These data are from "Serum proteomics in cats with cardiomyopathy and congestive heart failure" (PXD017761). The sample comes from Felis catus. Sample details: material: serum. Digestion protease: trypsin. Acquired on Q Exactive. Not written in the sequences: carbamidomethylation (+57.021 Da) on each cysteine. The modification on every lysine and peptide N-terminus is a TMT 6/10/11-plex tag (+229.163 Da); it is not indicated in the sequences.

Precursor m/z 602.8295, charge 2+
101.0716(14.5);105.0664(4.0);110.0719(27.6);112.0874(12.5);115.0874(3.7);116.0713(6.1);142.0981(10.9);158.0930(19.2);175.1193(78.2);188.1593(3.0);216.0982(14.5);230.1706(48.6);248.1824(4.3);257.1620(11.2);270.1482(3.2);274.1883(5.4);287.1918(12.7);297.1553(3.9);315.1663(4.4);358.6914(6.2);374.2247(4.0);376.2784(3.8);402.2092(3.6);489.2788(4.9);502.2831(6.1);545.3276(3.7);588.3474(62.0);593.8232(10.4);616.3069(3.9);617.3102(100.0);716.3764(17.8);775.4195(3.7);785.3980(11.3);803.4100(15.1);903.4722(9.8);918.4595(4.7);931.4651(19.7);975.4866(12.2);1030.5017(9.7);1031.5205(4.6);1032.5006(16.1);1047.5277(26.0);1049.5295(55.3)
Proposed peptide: GSQDVSQVR (0.99)
Modified residues: only the fixed ones; Chemical formula: C46[13C]4H86N15[15N]O18; Precursor mass error: +2.8 ppm; Taxon: Felis catus; Observed mass: 1203.644 Da; Residues the ladder does not order: none
Ion assignments: y1 at 175.1193 | y2 at 274.1883 | y4 at 489.2788 | y5 at 588.3474 | y8 at 918.4595 | b1 at 287.1918 | b2 at 374.2247 | b3 at 502.2831 | b4 at 617.3102 | b5 at 716.3764 | b6 at 803.4100 | b7 at 931.4651 | y1-NH3 at 158.0930 | y2-NH3 at 257.1620 | b6-H2O at 785.3980 | a6 at 775.4195 | a7 at 903.4722 | prec-H2O++ at 593.8232 | SQ internal at 216.0982 | VSQ-H2O internal at 297.1553 | VSQ internal at 315.1663 | immonium Q at 101.0716 | immonium R-NH3 at 112.0874 | cleaved tag at 230.1706